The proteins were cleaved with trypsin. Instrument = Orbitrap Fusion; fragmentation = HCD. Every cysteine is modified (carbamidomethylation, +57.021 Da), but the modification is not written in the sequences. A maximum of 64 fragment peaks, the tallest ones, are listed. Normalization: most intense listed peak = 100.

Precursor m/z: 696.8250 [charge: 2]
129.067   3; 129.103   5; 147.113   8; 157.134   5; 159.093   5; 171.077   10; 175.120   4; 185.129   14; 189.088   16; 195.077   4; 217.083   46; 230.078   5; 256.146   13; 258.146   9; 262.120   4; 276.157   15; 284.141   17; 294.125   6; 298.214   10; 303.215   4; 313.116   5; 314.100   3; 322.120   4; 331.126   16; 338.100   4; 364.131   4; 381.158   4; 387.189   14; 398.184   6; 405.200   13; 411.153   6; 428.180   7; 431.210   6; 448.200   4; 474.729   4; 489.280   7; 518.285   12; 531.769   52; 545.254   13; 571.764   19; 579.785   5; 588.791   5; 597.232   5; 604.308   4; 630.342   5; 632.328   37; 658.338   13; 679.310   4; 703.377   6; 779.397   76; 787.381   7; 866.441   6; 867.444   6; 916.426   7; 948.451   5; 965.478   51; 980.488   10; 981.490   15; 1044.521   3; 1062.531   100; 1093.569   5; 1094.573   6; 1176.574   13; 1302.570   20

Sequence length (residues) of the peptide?
Length: 11 residues.

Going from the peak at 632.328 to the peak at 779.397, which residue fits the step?
A difference of 147.069 is observed; it matches phenylalanine (F), residue mass 147.068.

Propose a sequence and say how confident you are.
TDNPWFNIEEK
Match confidence: 0.99

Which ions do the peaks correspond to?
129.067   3 [?]; 129.103   5 [y1-H2O]; 147.113   8 [y1]; 157.134   5 [?]; 159.093   5 [immonium W]; 171.077   10 [?]; 175.120   4 [?]; 185.129   14 [?]; 189.088   16 [a2]; 195.077   4 [?]; 217.083   46 [b2]; 230.078   5 [int DN]; 256.146   13 [int PW-CO]; 258.146   9 [y2-H2O]; 262.120   4 [int FN]; 276.157   15 [y2]; 284.141   17 [int PW]; 294.125   6 [?]; 298.214   10 [?]; 303.215   4 [?]; 313.116   5 [b3-H2O]; 314.100   3 [b3-NH3]; 322.120   4 [?]; 331.126   16 [b3]; 338.100   4 [?]; 364.131   4 [?]; 381.158   4 [?]; 387.189   14 [y3-H2O]; 398.184   6 [int NPW]; 405.200   13 [y3]; 411.153   6 [b4-NH3]; 428.180   7 [b4]; 431.210   6 [int PWF]; 448.200   4 [int WFN]; 474.729   4 [y7-NH3 2+]; 489.280   7 [?]; 518.285   12 [y4]; 531.769   52 [y8 2+]; 545.254   13 [int NPWF]; 571.764   19 [?]; 579.785   5 [y9-H2O 2+]; 588.791   5 [y9 2+]; 597.232   5 [b5-NH3]; 604.308   4 [?]; 630.342   5 [?]; 632.328   37 [y5]; 658.338   13 [int PWFNI]; 679.310   4 [?]; 703.377   6 [?]; 779.397   76 [y6]; 787.381   7 [int PWFNIE]; 866.441   6 [?]; 867.444   6 [?]; 916.426   7 [?]; 948.451   5 [y7-NH3]; 965.478   51 [y7]; 980.488   10 [?]; 981.490   15 [?]; 1044.521   3 [y8-H2O]; 1062.531   100 [y8]; 1093.569   5 [?]; 1094.573   6 [?]; 1176.574   13 [y9]; 1302.570   20 [?]
Probably co-isolated: IALLNYVDGEKR/2 at m/z 695.89, with 175.12 = y1 | 185.13 = b2 | 298.21 = b3 | 303.22 = y2 | 489.28 = y4 | 604.31 = y5 | 703.38 = y6 | 866.44 = y7 | 980.49 = y8 | 1093.57 = y9